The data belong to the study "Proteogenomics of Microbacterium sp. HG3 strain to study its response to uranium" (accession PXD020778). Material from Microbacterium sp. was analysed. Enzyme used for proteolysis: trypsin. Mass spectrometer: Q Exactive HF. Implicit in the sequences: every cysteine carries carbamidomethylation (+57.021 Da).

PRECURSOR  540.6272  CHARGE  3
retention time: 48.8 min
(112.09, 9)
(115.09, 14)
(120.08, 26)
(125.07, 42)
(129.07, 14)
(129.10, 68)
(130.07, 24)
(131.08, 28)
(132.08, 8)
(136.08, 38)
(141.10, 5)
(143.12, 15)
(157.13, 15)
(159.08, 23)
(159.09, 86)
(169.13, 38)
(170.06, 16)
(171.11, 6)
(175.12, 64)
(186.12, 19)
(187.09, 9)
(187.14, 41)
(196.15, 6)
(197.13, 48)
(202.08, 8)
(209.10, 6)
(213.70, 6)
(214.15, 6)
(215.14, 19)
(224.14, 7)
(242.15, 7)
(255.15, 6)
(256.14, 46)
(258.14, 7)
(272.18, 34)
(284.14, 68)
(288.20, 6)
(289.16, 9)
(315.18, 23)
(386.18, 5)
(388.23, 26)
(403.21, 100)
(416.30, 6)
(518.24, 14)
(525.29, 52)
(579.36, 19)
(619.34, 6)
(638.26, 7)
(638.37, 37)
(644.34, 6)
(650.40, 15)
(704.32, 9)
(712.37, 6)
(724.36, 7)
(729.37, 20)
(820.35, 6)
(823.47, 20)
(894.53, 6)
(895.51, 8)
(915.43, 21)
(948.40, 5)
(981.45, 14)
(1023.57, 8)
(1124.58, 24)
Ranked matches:
1) VPWIDDAGKLHVNR, very strong
Theoretical neutral mass: 1618.8580 Da; Bonds covered: 9 of 13; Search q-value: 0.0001; Residues the ladder does not order: V1-P2, A7-K9
Matched peaks:
immonium W: 159.09
y1: 175.12
y4: 525.29
b2: 197.13
a2: 169.13
y5: 638.37
y3: 388.23
y10: 1124.58
y2: 289.16
immonium R-NH3: 112.09
y11^2: 619.34
y8: 894.53
y12^2: 712.37
Likely also present: SARPPYGADWDPMR, charge 3, m/z 540.25; its peaks: b2 159.08, b3 315.18, y3 403.21, y4 518.24, y5 704.32, b7 729.37, b9 915.43